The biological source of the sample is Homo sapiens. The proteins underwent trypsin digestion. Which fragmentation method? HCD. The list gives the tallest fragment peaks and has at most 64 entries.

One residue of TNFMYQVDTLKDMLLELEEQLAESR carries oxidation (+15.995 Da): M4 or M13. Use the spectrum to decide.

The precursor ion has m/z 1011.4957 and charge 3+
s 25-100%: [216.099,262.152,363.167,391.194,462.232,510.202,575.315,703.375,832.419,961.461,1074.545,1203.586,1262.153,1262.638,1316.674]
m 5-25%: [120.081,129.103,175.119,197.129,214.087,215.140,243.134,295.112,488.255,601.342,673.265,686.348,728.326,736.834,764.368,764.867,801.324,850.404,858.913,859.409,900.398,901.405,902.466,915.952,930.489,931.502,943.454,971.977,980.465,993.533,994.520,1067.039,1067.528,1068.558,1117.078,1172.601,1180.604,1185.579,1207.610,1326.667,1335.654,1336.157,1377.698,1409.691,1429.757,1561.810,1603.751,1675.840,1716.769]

The modified site is M4, giving TNFM(ox)YQVDTLKDMLLELEEQLAESR. Localization to M4 is in line with b4 at 510.202, b12^2 at 736.834 and y21^2 at 1262.153; localization to M13 is not.

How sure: near certain
Peaks accounted for: 120.081 imm. F, 175.119 y1, 197.129 int(TL-18), 215.140 int(TL), 216.099 b2, 243.134 int(LE), 262.152 y2, 295.112 int(FM(ox)), 363.167 b3, 391.194 y3, 462.232 y4, 488.255 int(LKDM), 510.202 b4, 575.315 y5, 673.265 b5, 686.348 y6-17, 703.375 y6, 728.326 b12-17^2, 736.834 b12^2, 801.324 b6, 832.419 y7, 858.913 b14^2, 859.409 b14^2 isotope, 900.398 b7, 902.466 y15^2, 943.454 y8-18, 961.461 y8, 1067.039 y18^2, 1074.545 y9, 1180.604 y20^2, 1185.579 y10-18, 1203.586 y10, 1262.153 y21^2, 1316.674 y11, 1326.667 y22-18^2, 1335.654 y22^2, 1336.157 y22^2 isotope, 1429.757 y12, 1675.840 y14